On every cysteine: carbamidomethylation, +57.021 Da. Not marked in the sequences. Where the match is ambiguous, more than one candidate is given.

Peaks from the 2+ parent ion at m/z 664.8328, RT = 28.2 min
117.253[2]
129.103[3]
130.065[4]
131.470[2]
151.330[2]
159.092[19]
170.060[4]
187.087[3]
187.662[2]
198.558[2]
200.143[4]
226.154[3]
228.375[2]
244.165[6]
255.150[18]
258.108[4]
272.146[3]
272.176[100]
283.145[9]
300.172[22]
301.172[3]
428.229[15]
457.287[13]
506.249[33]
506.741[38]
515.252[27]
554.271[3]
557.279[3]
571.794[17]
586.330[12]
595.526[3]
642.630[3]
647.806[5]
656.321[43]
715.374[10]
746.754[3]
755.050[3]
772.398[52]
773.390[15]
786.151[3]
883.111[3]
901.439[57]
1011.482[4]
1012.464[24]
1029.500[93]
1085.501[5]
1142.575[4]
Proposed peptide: WIQEGEEGRPK, probability 0.99
Mods: none
Formula: C58H89N17O19
Calculated monoisotopic mass: 1327.6521 Da
Precursor mass error: -0.8 ppm
Taxon: Homo sapiens
Residues the ladder does not order: G8-R9, P10-K11
Assignments:
* 129.103 = y1-H2O
* 159.092 = W immonium
* 226.154 = y2-H2O
* 244.165 = y2
* 258.108 = internal-QE
* 272.176 = a2
* 300.172 = b2
* 428.229 = b3
* 457.287 = y4
* 506.249 = y9-H2O(2+)
* 506.741 = y9-NH3(2+)
* 515.252 = y9(2+)
* 571.794 = y10(2+)
* 586.330 = y5
* 656.321 = p-NH3(2+)
* 715.374 = y6
* 772.398 = y7
* 901.439 = y8
* 1011.482 = y9-H2O
* 1012.464 = y9-NH3
* 1029.500 = y9
* 1085.501 = b9
* 1142.575 = y10

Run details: Derived from Homo sapiens. Ion dissociation was performed by HCD.